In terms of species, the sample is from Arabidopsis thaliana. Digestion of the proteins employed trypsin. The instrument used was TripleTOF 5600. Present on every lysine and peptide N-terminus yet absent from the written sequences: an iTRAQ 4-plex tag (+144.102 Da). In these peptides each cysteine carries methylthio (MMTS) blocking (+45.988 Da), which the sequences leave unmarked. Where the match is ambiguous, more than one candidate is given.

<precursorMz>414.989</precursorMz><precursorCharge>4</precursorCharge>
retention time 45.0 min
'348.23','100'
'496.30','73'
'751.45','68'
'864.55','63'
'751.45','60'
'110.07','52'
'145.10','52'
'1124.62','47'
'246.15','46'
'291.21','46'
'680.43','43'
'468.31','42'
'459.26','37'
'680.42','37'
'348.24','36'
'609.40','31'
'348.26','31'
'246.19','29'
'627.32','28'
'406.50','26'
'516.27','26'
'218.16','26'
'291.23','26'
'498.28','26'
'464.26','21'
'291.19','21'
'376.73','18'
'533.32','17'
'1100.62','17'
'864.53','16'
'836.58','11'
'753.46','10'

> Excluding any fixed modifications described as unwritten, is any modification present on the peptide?
No, there is none to report.

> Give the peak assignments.
291.21 = y(1) +K; 348.24 = y(2) +G; 533.32 = y(4) +GQ; 496.30 = b(3) +TIH; 680.42 = b(5) +LA; 751.45 = b(6) +A; 864.55 = b(7) +L; 1124.62 = b(9) +ME; 459.26 = y(3)-NH3; 516.27 = y(9)-NH3^2+; 218.16 = a(1); 468.31 = a(3)

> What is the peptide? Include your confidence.
TIHLAALMEGQGK
Assignment confidence: high, 99%

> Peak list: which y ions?
y1, y2 and y4.